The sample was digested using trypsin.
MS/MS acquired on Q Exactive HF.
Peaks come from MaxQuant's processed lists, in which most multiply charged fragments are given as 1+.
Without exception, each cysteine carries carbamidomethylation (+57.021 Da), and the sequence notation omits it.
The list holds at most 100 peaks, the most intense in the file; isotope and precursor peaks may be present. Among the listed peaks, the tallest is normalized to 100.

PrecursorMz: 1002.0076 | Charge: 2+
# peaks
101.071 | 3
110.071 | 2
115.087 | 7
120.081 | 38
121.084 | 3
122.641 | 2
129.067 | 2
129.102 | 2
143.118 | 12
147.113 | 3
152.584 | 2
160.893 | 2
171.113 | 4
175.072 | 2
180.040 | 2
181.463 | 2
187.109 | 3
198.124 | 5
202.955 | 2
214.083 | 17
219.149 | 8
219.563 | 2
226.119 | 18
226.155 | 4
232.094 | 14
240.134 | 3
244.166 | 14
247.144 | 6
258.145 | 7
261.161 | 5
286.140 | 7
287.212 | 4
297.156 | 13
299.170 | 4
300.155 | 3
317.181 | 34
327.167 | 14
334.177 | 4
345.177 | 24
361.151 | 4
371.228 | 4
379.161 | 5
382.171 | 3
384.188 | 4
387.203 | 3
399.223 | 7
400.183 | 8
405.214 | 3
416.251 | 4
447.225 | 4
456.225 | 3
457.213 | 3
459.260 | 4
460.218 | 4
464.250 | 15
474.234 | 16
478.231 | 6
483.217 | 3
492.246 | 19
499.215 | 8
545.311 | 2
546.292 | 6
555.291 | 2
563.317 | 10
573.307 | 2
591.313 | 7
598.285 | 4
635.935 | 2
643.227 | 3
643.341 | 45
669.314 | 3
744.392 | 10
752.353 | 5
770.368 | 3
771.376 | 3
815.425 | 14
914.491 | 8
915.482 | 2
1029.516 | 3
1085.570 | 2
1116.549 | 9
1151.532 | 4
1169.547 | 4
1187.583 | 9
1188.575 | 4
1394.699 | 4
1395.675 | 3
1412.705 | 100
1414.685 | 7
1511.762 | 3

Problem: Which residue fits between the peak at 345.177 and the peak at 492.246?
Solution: Gap 147.069: phenylalanine (F), residue mass 147.068.

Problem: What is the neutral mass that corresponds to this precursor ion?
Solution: Applying (m/z − 1.00728) × 2 yields 2002.001 Da.

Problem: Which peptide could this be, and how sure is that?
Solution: SSGIFVPQASDVATPSSQPK - 99%

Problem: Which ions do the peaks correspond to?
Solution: 101.071 imm(Q) | 120.081 imm(F) | 121.084 imm(F) M+1 | 129.102 y1-H2O+ | 143.118 internal-GI-CO | 147.113 y1+ | 171.113 internal-GI | 175.072 b2+ | 198.124 internal-PQ-CO | 214.083 b3-H2O+ | 219.149 internal-FV-CO | 226.119 internal-PQ | 226.155 y2-H2O+ | 232.094 b3+ | 240.134 internal-SGI-H2O | 244.166 y2+ | 247.144 internal-FV | 258.145 internal-SGI | 261.161 internal-IF | 286.140 internal-DVA | 297.156 internal-PQA | 317.181 a4+ | 327.167 b4-H2O+ | 345.177 b4+ | 384.188 internal-PQAS | 400.183 internal-PSSQ | 405.214 internal-SGIF | 459.260 y4+ | 464.250 a5+ | 474.234 b5-H2O+ | 492.246 b5+ | 499.215 internal-PQASD | 546.292 y5+ | 563.317 a6+ | 573.307 b6-H2O+ | 591.313 b6+ | 598.285 internal-PQASDV | 643.341 y6+ | 744.392 y7+ | 815.425 y8+ | 914.491 y9+ | 1029.516 y10+ | 1116.549 y11+ | 1187.583 y12+ | 1394.699 y14-H2O+ | 1395.675 y14-NH3+ | 1412.705 y14+ | 1511.762 y15+